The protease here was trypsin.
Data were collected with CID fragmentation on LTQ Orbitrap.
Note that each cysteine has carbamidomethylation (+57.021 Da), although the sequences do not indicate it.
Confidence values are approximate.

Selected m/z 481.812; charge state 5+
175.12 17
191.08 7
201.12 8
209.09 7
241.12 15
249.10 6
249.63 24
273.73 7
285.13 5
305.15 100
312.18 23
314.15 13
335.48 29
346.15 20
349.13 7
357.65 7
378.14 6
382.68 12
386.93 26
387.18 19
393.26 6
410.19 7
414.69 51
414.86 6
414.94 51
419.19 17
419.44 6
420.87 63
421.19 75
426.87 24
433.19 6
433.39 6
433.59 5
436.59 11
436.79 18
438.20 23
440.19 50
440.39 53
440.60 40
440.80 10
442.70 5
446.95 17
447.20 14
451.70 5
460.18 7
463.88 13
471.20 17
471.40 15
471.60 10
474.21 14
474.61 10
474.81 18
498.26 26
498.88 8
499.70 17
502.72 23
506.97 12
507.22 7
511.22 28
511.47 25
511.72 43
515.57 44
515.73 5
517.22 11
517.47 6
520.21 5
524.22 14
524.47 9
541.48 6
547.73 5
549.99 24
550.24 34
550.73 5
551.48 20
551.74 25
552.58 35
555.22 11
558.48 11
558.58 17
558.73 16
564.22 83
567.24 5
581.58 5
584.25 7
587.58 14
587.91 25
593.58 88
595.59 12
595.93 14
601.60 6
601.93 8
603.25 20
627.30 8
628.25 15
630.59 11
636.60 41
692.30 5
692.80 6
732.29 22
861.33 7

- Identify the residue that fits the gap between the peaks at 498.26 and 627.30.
  The interval measures 129.04 and matches glutamate (E), residue mass 129.04.

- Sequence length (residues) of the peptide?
  Residues: 18.

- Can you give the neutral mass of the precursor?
  2404.024 Da, which is the difference m/z − 1.00728 multiplied by 5.

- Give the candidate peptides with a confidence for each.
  {"(-17.03)-QPHQEEEHEQKEEHEWHR": "near certain, 99%"}

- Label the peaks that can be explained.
  y1 = 175.12 | b2-H2O = 191.08 | b2 = 209.09 | y3-NH3++ = 241.12 | y3++ = 249.63 | y4-H2O++ = 305.15 | y2 = 312.18 | y4++ = 314.15 | b3 = 346.15 | b6-H2O++ = 357.65 | y5++ = 382.68 | y9+++ = 426.87 | y6-H2O++ = 438.20 | y16^5 = 440.19 | y16^5 13C = 440.39 | y16^5 13C2 = 440.60 | y16^5 13C3 = 440.80 | y6++ = 447.20 | b4 = 474.21 | y3 = 498.26 | b8++ = 499.70 | y7-H2O++ = 502.72 | y7++ = 511.72 | y11+++ = 515.57 | b9-H2O++ = 555.22 | y12+++ = 558.58 | b9++ = 564.22 | b14+++ = 593.58 | y13+++ = 601.60 | y13+++ 13C = 601.93 | b5 = 603.25 | y4 = 627.30 | b10++ = 628.25 | b15+++ = 636.60 | b11++ = 692.30 | b11++ 13C = 692.80 | b6 = 732.29 | b7 = 861.33